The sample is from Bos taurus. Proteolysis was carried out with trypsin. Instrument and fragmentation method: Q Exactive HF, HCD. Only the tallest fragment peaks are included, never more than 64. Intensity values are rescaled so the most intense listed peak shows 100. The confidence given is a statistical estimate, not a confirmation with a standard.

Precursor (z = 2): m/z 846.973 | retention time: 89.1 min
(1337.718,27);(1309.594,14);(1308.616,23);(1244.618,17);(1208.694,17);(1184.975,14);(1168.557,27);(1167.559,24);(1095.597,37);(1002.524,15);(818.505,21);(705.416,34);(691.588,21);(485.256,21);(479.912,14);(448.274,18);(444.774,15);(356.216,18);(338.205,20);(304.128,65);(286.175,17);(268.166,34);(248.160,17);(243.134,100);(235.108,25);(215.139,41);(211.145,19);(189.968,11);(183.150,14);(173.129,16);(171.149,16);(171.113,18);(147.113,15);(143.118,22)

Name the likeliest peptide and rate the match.
1. ELIELNYLGTVSLTK: almost certain

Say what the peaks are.
m/z 143.118: int LG-CO
m/z 147.113: y1
m/z 171.113: int LG
m/z 215.139: a2
m/z 243.134: b2
m/z 248.160: y2
m/z 338.205: b3-H2O
m/z 356.216: b3
m/z 448.274: y4
m/z 485.256: b4
m/z 705.416: y7
m/z 818.505: y8
m/z 1095.597: y10
m/z 1208.694: y11
m/z 1337.718: y12

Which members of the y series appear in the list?
y1, y2, y4, y7, y8, y10, y11 and y12.

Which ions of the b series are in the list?
b2, b3 and b4.

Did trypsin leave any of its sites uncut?
No missed cleavages.

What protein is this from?
Dehydrogenase/reductase 7 (DHRS7, A0AAA9SJP4), residues 157 to 171.